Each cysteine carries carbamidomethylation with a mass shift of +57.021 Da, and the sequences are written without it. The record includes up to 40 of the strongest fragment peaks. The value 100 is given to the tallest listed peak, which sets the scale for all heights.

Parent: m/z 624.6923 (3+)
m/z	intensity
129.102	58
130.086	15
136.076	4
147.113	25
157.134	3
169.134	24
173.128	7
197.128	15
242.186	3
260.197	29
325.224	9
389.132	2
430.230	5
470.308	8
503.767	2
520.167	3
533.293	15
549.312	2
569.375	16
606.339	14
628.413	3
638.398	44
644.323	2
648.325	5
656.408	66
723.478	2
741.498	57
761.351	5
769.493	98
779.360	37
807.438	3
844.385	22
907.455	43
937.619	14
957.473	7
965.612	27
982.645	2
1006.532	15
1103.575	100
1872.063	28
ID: RVLTVSIPVKMDSGEIK (confident)
Mass error: +0.0 ppm
Bonds covered: 11 of 16
Source protein: Glutamate dehydrogenase (gdhA, A0A060HPJ2)
Protein positions: 37-53
Taxon: Nitrososphaera viennensis
Stretches of unproven order: R1-T4, S13-E15
Fragment ions:
129.102	y1-H2O
130.086	y1-NH3
147.113	y1
169.134	internal PV-CO
197.128	internal PV
242.186	y2-H2O
260.197	y2
325.224	internal PVK
389.132	internal DSGE
470.308	b4
503.767	y9++
533.293	y5
569.375	b5
628.413	a6
638.398	b6-H2O
648.325	y6
656.408	b6
741.498	a7
761.351	y7-H2O
769.493	b7
779.360	y7
907.455	y8
937.619	a9
965.612	b9
1006.532	y9
1103.575	y10
1872.063	parent

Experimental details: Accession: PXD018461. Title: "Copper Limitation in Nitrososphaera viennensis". Sample: Nitrososphaera viennensis EN76. Sample details: strain: EN76; material: cells; treatment: copper limitation (TETA chelator); time: 13 days; extract: TRIzol protein extract. Digestion of the proteins employed trypsin. The mass spectrometer was Q Exactive Plus. The peak lists were processed by MaxQuant, which moves fragments of known charge to their 1+ m/z.